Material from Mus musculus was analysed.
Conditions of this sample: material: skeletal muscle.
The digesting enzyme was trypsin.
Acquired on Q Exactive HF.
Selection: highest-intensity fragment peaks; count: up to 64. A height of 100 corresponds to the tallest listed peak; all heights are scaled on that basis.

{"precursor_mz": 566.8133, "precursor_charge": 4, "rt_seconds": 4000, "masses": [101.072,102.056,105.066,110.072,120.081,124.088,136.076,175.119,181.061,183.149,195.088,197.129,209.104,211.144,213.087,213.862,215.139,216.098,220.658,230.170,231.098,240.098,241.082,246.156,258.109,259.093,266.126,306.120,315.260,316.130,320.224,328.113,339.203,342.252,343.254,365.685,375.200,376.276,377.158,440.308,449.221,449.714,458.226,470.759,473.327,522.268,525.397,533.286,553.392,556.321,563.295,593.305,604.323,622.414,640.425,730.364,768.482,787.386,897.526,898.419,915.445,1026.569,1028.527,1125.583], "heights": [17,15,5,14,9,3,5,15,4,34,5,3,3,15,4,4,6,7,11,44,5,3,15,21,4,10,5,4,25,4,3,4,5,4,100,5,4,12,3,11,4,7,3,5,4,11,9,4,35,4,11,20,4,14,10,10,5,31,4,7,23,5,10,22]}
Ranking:
1. [TMT6plex]-IPLSQEEIPLQGHAFEAR [0.99]
PTMs: a TMT 6/10/11-plex tag on the N-terminus | Monoisotopic mass: 2263.2164 Da | Error: +3.4 ppm | Protein match: Methylcrotonoyl-CoA carboxylase subunit alpha, mitochondrial (Mccc1, Q99MR8) | Location: 364-381 | Measured neutral mass: 2263.224 Da | Order not fixed by the main ion series: none
Peak annotations: 343.254 [b1] | 230.170 [tag ion] | 553.392 [b3] | 183.149 [internal-PL-28] | 787.386 [y7] | 315.260 [a1] | 915.445 [y8] | 1125.583 [y10] | 246.156 [y2] | 593.305 [y5] | 101.072 [imm Q] | 102.056 [imm E] | 175.119 [y1] | 241.082 [internal-EE-18] | 211.144 [internal-PL] | 622.414 [b4-18] | 110.072 [imm H] | 563.295 [y10(2+)] | 522.268 [y4] | 440.308 [b2] | 730.364 [y6] | 640.425 [b4] | 1028.527 [y9] | 259.093 [internal-EE] | 525.397 [a3] | 120.081 [imm F] | 898.419 [y8-17] | 449.714 [y8-17(2+)] | 216.098 [internal-SQ] | 339.203 [internal-PLQ] | 768.482 [b5] | 365.685 [y6(2+)] | 1026.569 [b7] | 231.098 [internal-EE-28] | 266.126 [internal-GHA] | 195.088 [internal-GH] | 533.286 [internal-PLQGH] | 449.221 [y8-18(2+)] | 375.200 [y3] | 258.109 [internal-QE] | 897.526 [b6] | 604.323 [internal-PLQGHA] | 209.104 [internal-HA] | 240.098 [internal-QE-18] | 458.226 [y8(2+)]